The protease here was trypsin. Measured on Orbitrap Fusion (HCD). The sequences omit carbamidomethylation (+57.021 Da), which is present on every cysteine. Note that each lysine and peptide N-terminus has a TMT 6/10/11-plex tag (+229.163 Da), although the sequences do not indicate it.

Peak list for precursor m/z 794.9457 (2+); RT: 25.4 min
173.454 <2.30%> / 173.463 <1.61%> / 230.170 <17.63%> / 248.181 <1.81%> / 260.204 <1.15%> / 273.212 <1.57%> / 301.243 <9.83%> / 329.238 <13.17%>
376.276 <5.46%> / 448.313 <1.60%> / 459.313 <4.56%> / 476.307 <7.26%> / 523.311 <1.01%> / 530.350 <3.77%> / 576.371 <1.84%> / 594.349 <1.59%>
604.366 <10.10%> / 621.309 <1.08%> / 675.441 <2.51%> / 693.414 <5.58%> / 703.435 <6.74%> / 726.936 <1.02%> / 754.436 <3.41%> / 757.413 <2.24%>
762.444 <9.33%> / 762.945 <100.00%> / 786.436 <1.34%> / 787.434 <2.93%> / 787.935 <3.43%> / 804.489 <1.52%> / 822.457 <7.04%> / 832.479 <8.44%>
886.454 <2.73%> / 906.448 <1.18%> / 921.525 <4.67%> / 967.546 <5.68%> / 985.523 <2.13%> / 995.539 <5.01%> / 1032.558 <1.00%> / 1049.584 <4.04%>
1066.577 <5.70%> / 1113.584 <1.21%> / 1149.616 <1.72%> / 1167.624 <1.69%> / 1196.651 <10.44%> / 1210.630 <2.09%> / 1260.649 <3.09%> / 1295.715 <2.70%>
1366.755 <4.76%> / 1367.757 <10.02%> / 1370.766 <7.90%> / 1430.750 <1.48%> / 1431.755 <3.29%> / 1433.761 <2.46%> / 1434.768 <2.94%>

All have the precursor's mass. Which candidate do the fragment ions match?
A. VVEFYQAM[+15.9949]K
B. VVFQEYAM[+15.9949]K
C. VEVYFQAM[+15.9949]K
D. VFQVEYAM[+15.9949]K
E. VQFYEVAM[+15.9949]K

D: VFQVEYAM[+15.9949]K. How many b and y ions match? 8 for A, 11 for B, 8 for C, 15 for D and 11 for E.

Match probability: 99%
Peak assignments:
- tag ion, 230.170
- a1, 301.243
- b1, 329.238
- y1, 376.276
- a2, 448.313
- y2-CH4SO, 459.313
- b2, 476.307
- y2, 523.311
- y3-CH4SO, 530.350
- a3, 576.371
- y3, 594.349
- b3, 604.366
- a4, 675.441
- y4-CH4SO, 693.414
- b4, 703.435
- y4, 757.413
- prec-CH4SO++, 762.945
- prec-NH3++, 786.436
- y5-CH4SO, 822.457
- b5, 832.479
- y5, 886.454
- y6-CH4SO, 921.525
- a6, 967.546
- y6, 985.523
- b6, 995.539
- y7-CH4SO, 1049.584
- b7, 1066.577
- y7, 1113.584
- b8-CH4SO, 1149.616
- y8-CH4SO, 1196.651
- y8, 1260.649